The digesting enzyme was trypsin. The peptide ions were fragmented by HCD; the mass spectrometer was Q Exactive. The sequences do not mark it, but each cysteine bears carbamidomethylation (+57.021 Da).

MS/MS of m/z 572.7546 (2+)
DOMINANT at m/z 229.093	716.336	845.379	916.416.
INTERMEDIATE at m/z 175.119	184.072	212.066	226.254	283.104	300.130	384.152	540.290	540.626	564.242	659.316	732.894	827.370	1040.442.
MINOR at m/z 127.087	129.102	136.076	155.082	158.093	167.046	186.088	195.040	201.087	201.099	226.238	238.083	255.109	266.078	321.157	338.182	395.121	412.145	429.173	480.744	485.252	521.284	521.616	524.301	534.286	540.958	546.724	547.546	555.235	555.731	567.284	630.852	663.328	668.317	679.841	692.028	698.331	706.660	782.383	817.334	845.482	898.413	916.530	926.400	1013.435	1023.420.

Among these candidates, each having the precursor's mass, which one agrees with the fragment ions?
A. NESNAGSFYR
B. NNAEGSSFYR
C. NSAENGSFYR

The peptide is NNAEGSSFYR (B). Ion types: b and y; matched: 3 for A, 10 for B and 3 for C.

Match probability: 0.99
Assigned peaks:
* 175.12 = y1+
* 338.18 = y2+
* 485.25 = y3+
* 659.32 = y5+
* 716.34 = y6+
* 845.38 = y7+
* 916.42 = y8+
* 229.09 = b2+
* 300.13 = b3+
* 429.17 = b4+
* 158.09 = y1-NH3+
* 321.16 = y2-NH3+
* 698.33 = y6-H2O+
* 827.37 = y7-H2O+
* 898.41 = y8-H2O+
* 1013.44 = y9-NH3+
* 212.07 = b2-NH3+
* 283.10 = b3-NH3+
* 412.15 = b4-NH3+
* 201.10 = a2+
* 564.24 = precursor-NH3++
* 186.09 = int NA
* 201.09 = int AE
* 136.08 = imm Y